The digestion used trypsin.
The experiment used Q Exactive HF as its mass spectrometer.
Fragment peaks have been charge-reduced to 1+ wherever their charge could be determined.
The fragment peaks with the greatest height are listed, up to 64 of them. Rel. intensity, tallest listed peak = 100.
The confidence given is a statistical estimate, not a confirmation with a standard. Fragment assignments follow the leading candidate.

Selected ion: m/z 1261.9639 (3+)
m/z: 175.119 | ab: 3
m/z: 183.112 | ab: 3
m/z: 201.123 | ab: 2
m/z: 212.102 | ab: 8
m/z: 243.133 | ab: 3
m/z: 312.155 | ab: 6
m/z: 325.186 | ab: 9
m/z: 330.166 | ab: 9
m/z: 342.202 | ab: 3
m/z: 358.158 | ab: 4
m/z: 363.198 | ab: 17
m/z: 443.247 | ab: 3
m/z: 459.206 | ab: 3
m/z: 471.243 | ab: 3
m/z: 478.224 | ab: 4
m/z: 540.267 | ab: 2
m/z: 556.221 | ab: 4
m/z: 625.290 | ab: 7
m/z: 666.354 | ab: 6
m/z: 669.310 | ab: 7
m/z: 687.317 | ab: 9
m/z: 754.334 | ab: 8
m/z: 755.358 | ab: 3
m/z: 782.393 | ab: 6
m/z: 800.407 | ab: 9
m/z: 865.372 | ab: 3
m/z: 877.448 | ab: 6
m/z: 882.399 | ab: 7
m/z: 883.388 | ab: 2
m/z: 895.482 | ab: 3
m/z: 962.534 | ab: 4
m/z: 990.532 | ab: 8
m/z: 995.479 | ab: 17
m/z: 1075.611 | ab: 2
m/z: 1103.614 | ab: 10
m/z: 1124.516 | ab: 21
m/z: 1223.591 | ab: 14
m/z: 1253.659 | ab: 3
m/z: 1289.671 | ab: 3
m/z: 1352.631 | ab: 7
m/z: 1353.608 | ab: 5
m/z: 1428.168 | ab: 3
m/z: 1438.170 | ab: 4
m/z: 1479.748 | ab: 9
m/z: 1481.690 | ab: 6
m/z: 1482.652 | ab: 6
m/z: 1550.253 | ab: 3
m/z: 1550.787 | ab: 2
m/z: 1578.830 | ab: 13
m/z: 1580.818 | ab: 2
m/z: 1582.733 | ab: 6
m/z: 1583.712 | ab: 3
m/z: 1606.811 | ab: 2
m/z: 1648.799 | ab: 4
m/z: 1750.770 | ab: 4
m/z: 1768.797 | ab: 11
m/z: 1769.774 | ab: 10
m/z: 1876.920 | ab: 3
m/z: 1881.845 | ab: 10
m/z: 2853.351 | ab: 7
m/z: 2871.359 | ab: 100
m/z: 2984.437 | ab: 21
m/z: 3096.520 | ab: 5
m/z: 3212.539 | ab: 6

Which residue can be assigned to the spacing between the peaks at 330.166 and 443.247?
The distance between the peaks is 113.081, which fits the residue mass of leucine or isoleucine (L/I), 113.084.

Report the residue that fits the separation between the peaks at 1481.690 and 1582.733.
Gap 101.043: threonine (T), residue mass 101.048.

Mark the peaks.
ion	m/z
y1 +R	175.119
y3 +ST	363.198
y4 +D	478.224
y5 +F	625.290
y6 +E	754.334
y7 +Q	882.399
y8 +L	995.479
y9 +E	1124.516
y10 +V	1223.591
y11 +E	1352.631
y12 +E	1481.690
y13 +T	1582.733
y15 +GE	1768.797
y16 +I	1881.845
y25	2871.359
y26 +L	2984.437
y28 +DL	3212.539
y28 2+	1606.811
b2 +LS	201.123
b3 +E	330.166
b4 +L	443.247
b6 +ED	687.317
b7 +L	800.407
b11	1253.659
b13 +PE	1479.748
b14 +V	1578.830
b16 2+ +PN	895.482
y7-NH3	865.372
y15-H2O	1750.770
y25-H2O	2853.351
b2-H2O	183.112
b3-H2O	312.155
b6-H2O	669.310
b7-H2O	782.393
PN internal	212.102
EL internal	243.133
PNI internal	325.186
DLL internal	342.202
LED internal	358.158
SELE internal	459.206
LEDL internal	471.243
PSRPEV internal	666.354

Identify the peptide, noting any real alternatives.
LSELEDLLPSRPEVPNIIGETEEVELQEFDSTR 99%

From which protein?
DnaJ homolog subfamily A member 2 (DNAJA2, O60884), residues 348 to 380.

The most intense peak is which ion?
m/z 2871.359 is assigned as y25, that is, the last 25 residues (PSRPEVPNIIGETEEVELQEFDSTR), charge 1+.

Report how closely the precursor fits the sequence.
From the calculated m/z, 1261.9652, an error of -1.0 ppm follows.

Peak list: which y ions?
y1, y3, y4, y5, y6, y7, y8, y9, y10, y11, y12, y13, y15, y16, y25, y26 and y28.